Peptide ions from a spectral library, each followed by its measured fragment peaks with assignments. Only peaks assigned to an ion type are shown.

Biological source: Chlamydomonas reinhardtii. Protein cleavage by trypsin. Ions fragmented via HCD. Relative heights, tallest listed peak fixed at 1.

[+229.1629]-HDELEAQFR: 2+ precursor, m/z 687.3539
110.071  0.152 imm. H,
112.087  0.075 imm. R-NH3,
120.080  0.074 imm. F,
158.092  0.223 y1-NH3,
175.118  0.597 y1,
200.102  0.072 internal AQ,
230.169  1.000 cleaved tag,
305.160  0.140 y2-NH3,
322.186  0.045 y2,
339.233  0.058 a1,
362.693  0.044 b4++,
367.228  0.189 b1,
427.215  0.225 b5++,
433.218  0.066 y3-NH3,
462.736  0.033 b6++,
482.254  0.379 b2,
521.281  0.397 y4,
583.302  0.036 a3,
611.297  0.339 b3,
650.323  0.044 y5,
724.379  0.178 b4,
763.408  0.205 y6,
825.429  0.066 a5,
853.422  0.366 b5,
892.448  0.444 y7,
924.459  0.188 b6,
1007.478  0.409 y8,
1052.516  0.114 b7
Conf.: very strong, 99%

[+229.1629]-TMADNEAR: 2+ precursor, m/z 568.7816
112.087  0.159 imm. R-NH3,
158.092  0.327 y1-NH3,
175.118  0.799 y1,
229.129  0.150 y2-NH3,
230.169  0.616 cleaved tag,
244.092  0.054 internal NE,
246.155  1.000 y2,
303.222  0.127 a1,
331.216  0.264 b1,
375.196  0.037 y3,
434.262  0.056 a2,
462.258  0.293 b2,
472.213  0.116 y4-NH3,
489.240  0.722 y4,
505.297  0.028 a3,
533.295  0.217 b3,
559.775  0.054 precursor-H2O++,
648.320  0.788 b4,
675.304  0.054 y6,
762.363  0.411 b5,
806.342  0.191 y7,
863.414  0.197 a6,
891.405  0.381 b6
Conf.: very strong, 99%